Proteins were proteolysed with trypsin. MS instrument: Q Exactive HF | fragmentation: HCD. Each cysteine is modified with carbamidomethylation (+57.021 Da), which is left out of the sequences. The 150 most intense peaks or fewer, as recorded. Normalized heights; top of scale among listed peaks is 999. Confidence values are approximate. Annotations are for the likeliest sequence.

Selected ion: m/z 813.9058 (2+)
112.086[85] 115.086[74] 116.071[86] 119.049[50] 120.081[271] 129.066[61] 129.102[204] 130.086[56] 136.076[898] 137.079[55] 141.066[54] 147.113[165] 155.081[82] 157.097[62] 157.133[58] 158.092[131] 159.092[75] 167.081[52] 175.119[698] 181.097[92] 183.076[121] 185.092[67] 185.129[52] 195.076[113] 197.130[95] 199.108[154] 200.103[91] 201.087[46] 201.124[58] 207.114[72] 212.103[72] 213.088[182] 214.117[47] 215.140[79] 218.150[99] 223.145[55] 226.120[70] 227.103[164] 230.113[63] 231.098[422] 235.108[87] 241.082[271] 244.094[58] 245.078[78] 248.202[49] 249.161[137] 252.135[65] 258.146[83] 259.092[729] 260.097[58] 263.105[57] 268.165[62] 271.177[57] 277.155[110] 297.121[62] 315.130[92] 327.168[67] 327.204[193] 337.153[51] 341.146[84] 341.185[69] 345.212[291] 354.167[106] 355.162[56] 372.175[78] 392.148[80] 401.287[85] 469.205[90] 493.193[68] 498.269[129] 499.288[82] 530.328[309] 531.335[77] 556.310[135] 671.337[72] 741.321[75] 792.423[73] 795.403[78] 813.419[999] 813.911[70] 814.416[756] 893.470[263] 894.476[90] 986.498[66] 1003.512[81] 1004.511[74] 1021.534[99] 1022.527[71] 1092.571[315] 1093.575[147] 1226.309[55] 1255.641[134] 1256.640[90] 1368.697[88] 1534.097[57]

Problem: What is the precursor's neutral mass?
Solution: The calculation (m/z − 1.00728) × 2 returns 1625.797 Da.

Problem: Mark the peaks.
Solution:
ion	m/z
imm. R-NH3	112.086
imm. F	120.081
imm. Y	136.076
imm. Y 13C	137.079
y1-NH3+	158.092
y1+	175.119
int AQ	200.103
int YA-CO	207.114
int QT-H2O	212.103
int QT	230.113
a2+	231.098
int YA	235.108
b2-H2O+	241.082
int DE	245.078
int LY-CO	249.161
b2+	259.092
b2+ 13C	260.097
y2-NH3+	271.177
int LY	277.155
b3-H2O+	354.167
b3+	372.175
int FDE	392.148
y3+	401.287
int TFDE	493.193
y4+	530.328
y4+ 13C	531.335
y6+	792.423
y7+	893.470
y7+ 13C	894.476
y8-H2O+	1003.512
y8-H2O+ 13C	1004.511
y8+	1021.534
y9+	1092.571
y9+ 13C	1093.575
y10+	1255.641
y10+ 13C	1256.640
y11+	1368.697

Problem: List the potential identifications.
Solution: EELYAQTFDELIR
ID confidence: 99%

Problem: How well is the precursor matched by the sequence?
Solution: Expected m/z 813.9041; deviation +2.1 ppm.

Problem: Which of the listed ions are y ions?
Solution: y1, y3, y4, y6, y7, y8, y9, y10 and y11.

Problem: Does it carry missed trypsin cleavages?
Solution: No, none.